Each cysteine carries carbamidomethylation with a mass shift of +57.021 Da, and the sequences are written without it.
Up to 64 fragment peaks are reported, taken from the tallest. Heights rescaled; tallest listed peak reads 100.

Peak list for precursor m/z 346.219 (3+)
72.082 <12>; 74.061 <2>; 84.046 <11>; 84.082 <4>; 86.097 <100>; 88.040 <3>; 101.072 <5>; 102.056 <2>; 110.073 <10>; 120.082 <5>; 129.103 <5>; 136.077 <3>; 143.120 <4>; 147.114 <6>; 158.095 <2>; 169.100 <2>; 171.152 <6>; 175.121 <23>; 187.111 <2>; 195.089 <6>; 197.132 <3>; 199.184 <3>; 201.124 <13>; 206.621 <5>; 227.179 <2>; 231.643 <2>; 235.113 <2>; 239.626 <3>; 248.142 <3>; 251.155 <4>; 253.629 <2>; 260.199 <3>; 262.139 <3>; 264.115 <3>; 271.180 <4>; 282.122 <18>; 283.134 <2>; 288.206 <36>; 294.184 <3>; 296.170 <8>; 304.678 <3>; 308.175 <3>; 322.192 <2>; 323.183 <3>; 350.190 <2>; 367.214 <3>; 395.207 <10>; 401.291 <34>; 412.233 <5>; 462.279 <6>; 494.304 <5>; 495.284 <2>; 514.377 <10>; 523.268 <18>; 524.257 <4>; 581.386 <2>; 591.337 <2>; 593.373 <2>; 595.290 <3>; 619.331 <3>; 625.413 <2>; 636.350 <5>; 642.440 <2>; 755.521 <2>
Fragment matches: 175.121 y1+ +R; 288.206 y2+ +L; 401.291 y3+ +L; 514.377 y4+ +L; 642.440 y5+ +Q; 395.207 b3+ +HEK; 523.268 b4+ +Q; 262.139 b4++; 636.350 b5+ +L; 158.095 y1-NH3+; 271.180 y2-NH3+; 625.413 y5-NH3+; 619.331 b5-NH3+; 367.214 a3+; 199.184 internal LL-CO; 227.179 internal LL; 84.046 immonium E-H2O; 84.082 immonium K-NH3; 86.097 immonium L/I; 101.072 immonium Q; 102.056 immonium E; 110.073 immonium H
Putative IDs:
- HEKQLLLR (prob. 99%)
Chemical formula: C46H81N15O12
Calculated monoisotopic mass: 1035.6189 Da
Intensity explained: 63%
Bond coverage: 5 of 7
Source protein: MICAL-like protein 2 (MICALL2, Q8IY33)
Position in protein: 786-793
Precursor neutral mass: 1035.635 Da

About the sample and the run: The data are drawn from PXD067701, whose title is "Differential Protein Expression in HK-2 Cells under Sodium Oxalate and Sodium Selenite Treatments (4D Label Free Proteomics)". Taxon: Homo sapiens. Sample conditions: strain: HK-2; material: cells. Proteins were cut into peptides with trypsin. Recorded with HCD fragmentation (instrument: Q Exactive).